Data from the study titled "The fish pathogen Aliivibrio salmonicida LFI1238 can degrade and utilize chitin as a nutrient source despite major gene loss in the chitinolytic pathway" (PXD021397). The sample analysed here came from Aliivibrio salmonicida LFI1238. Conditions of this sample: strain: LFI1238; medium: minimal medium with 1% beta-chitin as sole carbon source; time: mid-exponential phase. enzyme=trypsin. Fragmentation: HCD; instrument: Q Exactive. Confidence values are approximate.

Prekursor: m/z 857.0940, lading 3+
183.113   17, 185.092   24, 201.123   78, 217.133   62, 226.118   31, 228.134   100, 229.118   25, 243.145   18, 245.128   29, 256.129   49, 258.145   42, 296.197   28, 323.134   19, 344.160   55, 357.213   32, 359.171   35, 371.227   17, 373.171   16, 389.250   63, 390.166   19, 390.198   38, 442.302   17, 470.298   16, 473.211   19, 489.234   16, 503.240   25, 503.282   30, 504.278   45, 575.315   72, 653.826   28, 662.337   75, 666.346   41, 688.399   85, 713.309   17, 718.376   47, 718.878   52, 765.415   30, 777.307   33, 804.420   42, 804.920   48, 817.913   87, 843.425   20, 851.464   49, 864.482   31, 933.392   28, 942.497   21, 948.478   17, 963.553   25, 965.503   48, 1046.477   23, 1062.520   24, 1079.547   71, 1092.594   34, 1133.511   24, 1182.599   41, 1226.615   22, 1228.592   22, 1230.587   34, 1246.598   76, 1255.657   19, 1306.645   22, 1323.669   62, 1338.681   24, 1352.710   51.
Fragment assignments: 183.113 is b2-H2O; 201.123 is b2; 258.145 is int SLG; 296.197 is b3-H2O; 357.213 is int SLGV; 359.171 is int PFN; 371.227 is b4; 389.250 is y3; 442.302 is a5; 470.298 is b5; 473.211 is int PFNN; 504.278 is y4; 575.315 is y5; 653.826 is y11-NH3^2+; 662.337 is y11^2+; 688.399 is y6; 851.464 is y7; 948.478 is y8-NH3; 965.503 is y8; 1062.520 is y9-NH3; 1079.547 is y9; 1182.599 is b11-CH4SO; 1226.615 is y10; 1228.592 is y21^2+; 1246.598 is b11; 1306.645 is y11-NH3; 1323.669 is y11
Top candidate: ISLGVKQM[Oxidation]EEDPFNNYLADNKK
Reliability: almost certain
PTMs: oxidation on M8 | Calculated mass: 2568.2530 Da | Explained intensity: 47% | Bonds covered: 13 of 21 | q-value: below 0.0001 | From protein: 30S ribosomal protein S1 (rpsA, B6EIY0) | Residues: 429-450 | Organism: Aliivibrio salmonicida | Order not fixed by the main ion series: L3-G4, K6-D11, N20-K22